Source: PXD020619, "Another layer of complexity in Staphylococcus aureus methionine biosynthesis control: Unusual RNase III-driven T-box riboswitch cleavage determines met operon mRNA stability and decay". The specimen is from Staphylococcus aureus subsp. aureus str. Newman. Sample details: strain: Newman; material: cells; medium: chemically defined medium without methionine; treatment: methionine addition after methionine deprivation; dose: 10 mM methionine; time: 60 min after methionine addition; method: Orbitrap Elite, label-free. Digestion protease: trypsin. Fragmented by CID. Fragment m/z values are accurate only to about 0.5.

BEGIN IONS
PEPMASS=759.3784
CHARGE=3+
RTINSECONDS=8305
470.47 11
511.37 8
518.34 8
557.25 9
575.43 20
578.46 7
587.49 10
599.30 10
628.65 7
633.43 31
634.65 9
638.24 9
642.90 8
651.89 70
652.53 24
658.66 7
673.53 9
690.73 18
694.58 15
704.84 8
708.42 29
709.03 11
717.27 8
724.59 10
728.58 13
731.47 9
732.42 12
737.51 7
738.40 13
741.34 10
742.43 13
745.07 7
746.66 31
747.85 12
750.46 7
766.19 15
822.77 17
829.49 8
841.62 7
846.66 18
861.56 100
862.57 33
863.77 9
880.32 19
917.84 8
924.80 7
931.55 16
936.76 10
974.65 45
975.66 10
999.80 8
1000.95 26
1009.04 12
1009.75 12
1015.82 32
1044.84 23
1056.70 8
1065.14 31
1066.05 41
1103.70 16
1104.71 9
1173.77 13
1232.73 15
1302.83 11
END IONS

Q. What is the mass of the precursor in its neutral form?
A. With 1.00728 as the proton mass, (m/z − 1.00728) × 3 = 2275.113 Da.

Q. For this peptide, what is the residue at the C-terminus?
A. Lysine, i.e. K.

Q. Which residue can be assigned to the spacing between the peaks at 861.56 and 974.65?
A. Subtraction gives 113.09, which matches the residue mass of leucine or isoleucine (L/I) (113.08).

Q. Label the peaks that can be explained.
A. 518.34 y4; 575.43 b6; 578.46 b11-H2O²⁺; 587.49 b11²⁺; 633.43 y5; 642.90 b12-H2O²⁺; 651.89 b12²⁺; 673.53 y11²⁺; 708.42 b13²⁺; 746.66 y6; 747.85 y6 13C; 766.19 b14²⁺; 822.77 b15²⁺; 861.56 y7; 862.57 y7 13C; 880.32 b16²⁺; 931.55 b9; 936.76 y16²⁺; 974.65 y8; 975.66 y8 13C; 1009.04 b18²⁺; 1065.14 y19²⁺; 1103.70 y9; 1104.71 y9 13C; 1173.77 b11; 1232.73 y10; 1302.83 b12

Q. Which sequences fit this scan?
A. M[+15.9949]GAEGIKDLLEEIDLDEELK (0.99)

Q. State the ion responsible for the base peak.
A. The signal at m/z 861.56 is annotated y7: the last 7 residues (DLDEELK), charge 1+.

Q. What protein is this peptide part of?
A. DNA-directed RNA polymerase subunit beta' (rpoC, P0C1T4), residues 170 to 189; number of other genes with the same peptide: 2.

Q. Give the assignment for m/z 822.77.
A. The ion observed at m/z 822.77 is b15²⁺. It represents the first 15 residues (MGAEGIKDLLEEIDL), charge 2+.

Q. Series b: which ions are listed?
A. b6, b9, b11, b12, b13, b14, b15, b16 and b18.